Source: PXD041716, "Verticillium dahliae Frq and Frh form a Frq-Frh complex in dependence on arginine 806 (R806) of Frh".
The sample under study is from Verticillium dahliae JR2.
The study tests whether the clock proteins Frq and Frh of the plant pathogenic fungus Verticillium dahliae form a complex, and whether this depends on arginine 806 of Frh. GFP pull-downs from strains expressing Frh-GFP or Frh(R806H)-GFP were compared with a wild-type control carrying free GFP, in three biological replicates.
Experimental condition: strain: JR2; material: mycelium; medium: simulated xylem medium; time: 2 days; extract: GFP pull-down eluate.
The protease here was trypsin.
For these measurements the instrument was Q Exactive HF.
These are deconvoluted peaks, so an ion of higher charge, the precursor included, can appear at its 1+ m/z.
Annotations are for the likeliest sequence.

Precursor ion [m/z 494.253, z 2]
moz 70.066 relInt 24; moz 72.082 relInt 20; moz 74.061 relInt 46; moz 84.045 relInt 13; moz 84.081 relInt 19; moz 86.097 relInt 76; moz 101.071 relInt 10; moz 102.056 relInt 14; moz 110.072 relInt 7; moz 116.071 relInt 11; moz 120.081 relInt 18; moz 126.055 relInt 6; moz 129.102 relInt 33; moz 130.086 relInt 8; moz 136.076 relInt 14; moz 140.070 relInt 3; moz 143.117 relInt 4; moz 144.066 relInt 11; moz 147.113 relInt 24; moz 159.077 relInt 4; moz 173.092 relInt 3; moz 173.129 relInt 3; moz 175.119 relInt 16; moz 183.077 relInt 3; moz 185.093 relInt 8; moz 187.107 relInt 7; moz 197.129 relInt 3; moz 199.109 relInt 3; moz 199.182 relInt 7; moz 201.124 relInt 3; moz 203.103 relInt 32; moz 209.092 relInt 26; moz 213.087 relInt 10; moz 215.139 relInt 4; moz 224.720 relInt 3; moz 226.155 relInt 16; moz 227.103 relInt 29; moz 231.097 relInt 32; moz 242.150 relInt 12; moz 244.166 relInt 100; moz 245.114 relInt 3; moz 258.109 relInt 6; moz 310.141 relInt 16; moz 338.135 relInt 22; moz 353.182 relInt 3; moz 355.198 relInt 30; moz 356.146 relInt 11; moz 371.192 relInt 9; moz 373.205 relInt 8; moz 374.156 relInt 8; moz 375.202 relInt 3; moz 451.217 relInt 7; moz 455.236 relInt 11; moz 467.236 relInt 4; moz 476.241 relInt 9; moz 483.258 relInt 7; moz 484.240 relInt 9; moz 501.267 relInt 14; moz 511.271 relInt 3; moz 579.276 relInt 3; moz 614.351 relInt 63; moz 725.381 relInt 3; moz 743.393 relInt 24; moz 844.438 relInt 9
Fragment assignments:
- y1 +K, 147.113
- y2 +P, 244.166
- y3 +E, 373.205
- y4 +Q, 501.267
- y5 +L, 614.351
- y6 +E, 743.393
- y7 +T, 844.438
- b1 +[+42.0106]-T, 144.066
- b2 +T, 245.114
- b3 +E, 374.156
- y1-H2O, 129.102
- y1-NH3, 130.086
- y2-H2O, 226.155
- y3-H2O, 355.198
- y4-H2O, 483.258
- y4-NH3, 484.240
- y6-H2O, 725.381
- b2-H2O, 227.103
- b3-H2O, 356.146
- a1, 116.071
- int. TE-CO, 203.103
- int. TE-H2O, 213.087
- int. TE, 231.097
- int. LQ, 242.150
- int. QE, 258.109
- int. ELQ-H2O, 353.182
- int. ELQ, 371.192
- immonium P, 70.066
- immonium T, 74.061
- immonium E-H2O, 84.045
- immonium K-NH3, 84.081
- immonium L/I, 86.097
- immonium Q, 101.071
- immonium E, 102.056
Assignment: [+42.0106]-TTELQEPK (99%)
Mods: acetylation on the N-terminus
Elemental formula: C42H70N10O17
Calculated mass: 986.4920 Da
Matched intensity: 75%
Bond coverage: 7 of 7
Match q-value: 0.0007